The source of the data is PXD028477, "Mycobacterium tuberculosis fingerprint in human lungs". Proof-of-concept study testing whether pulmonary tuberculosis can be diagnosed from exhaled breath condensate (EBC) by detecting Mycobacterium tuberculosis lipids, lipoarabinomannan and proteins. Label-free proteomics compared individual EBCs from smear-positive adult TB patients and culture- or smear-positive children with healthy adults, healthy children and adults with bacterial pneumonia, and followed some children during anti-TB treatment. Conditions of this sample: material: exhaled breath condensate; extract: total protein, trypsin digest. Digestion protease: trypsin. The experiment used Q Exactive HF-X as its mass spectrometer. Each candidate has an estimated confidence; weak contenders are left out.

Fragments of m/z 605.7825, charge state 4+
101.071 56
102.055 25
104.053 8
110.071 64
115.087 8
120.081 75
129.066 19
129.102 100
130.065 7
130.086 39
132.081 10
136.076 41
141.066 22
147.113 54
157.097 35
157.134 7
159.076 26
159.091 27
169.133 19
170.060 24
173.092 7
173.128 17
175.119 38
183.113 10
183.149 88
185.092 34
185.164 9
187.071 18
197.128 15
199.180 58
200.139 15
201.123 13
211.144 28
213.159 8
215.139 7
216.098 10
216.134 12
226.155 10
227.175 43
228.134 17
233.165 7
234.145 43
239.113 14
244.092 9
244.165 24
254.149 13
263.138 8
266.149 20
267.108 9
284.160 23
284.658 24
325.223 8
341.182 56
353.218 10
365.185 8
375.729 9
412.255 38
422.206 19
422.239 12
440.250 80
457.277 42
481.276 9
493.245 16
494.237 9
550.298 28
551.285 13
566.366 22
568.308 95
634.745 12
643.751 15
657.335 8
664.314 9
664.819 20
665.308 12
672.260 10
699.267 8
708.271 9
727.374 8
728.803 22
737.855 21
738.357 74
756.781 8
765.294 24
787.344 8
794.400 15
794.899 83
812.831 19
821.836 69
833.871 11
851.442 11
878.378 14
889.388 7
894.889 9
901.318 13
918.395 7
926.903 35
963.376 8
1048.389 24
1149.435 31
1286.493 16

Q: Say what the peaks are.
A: 129.102 = y1-H2O, 568.308 = b6, 183.149 = int(PI-CO), 440.250 = b5, 120.081 = imm F, 821.836 = y12(2+), 110.071 = imm H, 199.180 = int(IL-CO), 101.071 = imm Q, 341.182 = b4, 147.113 = y1, 227.175 = int(IL), 234.145 = y2, 130.086 = y1-NH3, 412.255 = a5, 926.903 = y14(2+), 157.097 = a2, 185.092 = b2, 1149.435 = y8, 211.144 = int(PI), 550.298 = b6-H2O, 102.055 = imm E, 765.294 = y11(2+), 1048.389 = y7, 284.160 = b3, 266.149 = b3-H2O, 169.133 = int(PV-CO), 812.831 = y12-H2O(2+), 129.066 = int(AG), 422.206 = y4, 228.134 = int(VQ), 493.245 = y5, 1286.493 = y9, 643.751 = y9(2+), 197.128 = int(PV), 200.139 = int(VQ-CO), 239.113 = int(HT), 878.378 = y13(2+), 254.149 = int(PVG), 901.318 = y6, 551.285 = b6-NH3, 422.239 = b5-H2O, 634.745 = y9-H2O(2+), 216.134 = y2-H2O, 216.098 = int(NE-CO), 353.218 = int(PVGV), 481.276 = int(PVGVQ), 267.108 = int(EH), 244.092 = int(NE), 708.271 = y10(2+), 494.237 = int(LNEH), 365.185 = y3, 104.053 = imm M, 756.781 = y11-NH3(2+), 699.267 = y10-H2O(2+), 918.395 = y14-NH3(2+)

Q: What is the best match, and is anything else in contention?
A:
1) SPVGVQPILNEHTFC[Glutathione]AGMSK (confidence 90%)

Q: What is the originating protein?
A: Haptoglobin (HP, P00738, Homo sapiens), residues 326 to 345.